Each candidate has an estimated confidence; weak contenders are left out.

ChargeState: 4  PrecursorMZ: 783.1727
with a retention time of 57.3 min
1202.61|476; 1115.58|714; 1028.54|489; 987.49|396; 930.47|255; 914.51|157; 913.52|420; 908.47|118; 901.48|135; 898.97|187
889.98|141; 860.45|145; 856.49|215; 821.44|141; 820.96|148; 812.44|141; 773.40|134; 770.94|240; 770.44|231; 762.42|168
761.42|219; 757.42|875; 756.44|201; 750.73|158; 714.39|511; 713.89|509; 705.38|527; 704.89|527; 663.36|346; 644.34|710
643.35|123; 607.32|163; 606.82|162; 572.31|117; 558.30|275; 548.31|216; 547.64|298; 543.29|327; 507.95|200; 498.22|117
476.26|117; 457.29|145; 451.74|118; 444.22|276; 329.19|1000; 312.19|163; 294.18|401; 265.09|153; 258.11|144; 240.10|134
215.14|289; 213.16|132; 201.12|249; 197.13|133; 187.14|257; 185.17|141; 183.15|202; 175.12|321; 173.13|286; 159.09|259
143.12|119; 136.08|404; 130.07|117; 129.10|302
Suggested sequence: unknown

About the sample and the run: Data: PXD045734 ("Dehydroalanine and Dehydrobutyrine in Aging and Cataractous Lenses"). The analysed material came from Homo sapiens. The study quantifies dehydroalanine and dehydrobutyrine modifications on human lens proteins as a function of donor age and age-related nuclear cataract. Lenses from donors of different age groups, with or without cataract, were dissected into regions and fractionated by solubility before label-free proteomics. Experimental condition: material: lens fiber cells; extract: urea-insoluble fraction; lens region: inner nucleus. Proteolysis was carried out with trypsin. The mass spectrometer used was Q Exactive, with HCD as the fragmentation method.